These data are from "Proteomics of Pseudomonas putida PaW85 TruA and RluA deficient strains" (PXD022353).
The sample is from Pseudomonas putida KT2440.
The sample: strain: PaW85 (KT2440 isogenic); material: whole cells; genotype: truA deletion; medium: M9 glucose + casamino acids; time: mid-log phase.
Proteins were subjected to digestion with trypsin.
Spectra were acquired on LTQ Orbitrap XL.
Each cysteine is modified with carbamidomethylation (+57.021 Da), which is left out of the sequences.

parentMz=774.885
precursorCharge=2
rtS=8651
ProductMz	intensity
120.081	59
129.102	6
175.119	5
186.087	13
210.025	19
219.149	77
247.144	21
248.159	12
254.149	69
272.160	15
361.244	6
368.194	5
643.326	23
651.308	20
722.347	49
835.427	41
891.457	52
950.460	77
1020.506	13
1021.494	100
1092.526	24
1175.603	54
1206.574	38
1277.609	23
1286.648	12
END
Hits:
- ATVANAAN[Deamidated]LAAFEER 0.99
Molecular formula: C66H105N19O24
Bond coverage: 9 of 14
From protein: Large ribosomal subunit protein bL9 (rplI, Q88DF1)
Protein positions: 36-50
Organism: Pseudomonas putida
Observed mass: 1547.755 Da
Residues the ladder does not order: A1-V3, A11-E14
Explained peaks: y9 at 1021.494; y8 at 950.460; b3-H2O at 254.149; imm F at 120.081; y6 at 722.347; y7 at 835.427; y11 at 1206.574; y10 at 1092.526; y12 at 1277.609; y5 at 651.308; b3 at 272.160; int(AN) at 186.087; y1 at 175.119